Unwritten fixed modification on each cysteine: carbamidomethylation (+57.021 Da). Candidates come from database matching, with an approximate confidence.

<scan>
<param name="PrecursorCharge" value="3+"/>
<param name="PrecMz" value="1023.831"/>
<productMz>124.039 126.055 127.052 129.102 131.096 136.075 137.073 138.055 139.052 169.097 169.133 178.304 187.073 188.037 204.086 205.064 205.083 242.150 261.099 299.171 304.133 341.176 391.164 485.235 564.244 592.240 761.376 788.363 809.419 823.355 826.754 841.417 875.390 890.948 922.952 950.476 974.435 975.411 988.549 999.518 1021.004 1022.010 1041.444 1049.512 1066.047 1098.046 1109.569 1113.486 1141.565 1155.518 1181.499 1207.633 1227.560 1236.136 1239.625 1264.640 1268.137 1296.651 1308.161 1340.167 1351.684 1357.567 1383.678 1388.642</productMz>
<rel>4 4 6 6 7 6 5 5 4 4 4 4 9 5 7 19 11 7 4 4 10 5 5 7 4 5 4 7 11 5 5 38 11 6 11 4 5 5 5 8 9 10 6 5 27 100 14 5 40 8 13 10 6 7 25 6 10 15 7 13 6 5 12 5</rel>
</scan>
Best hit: no confident match
Measured neutral mass: 3068.471 Da

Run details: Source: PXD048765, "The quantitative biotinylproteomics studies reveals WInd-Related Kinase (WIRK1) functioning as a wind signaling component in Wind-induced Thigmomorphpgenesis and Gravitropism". Organism of origin: Arabidopsis thaliana. Experimental condition: material: aerial parts; treatment: wind 4 m/s for 5 min; genotype: MKK2-TurboID transgenic. The spectra were recorded on Orbitrap Fusion Lumos.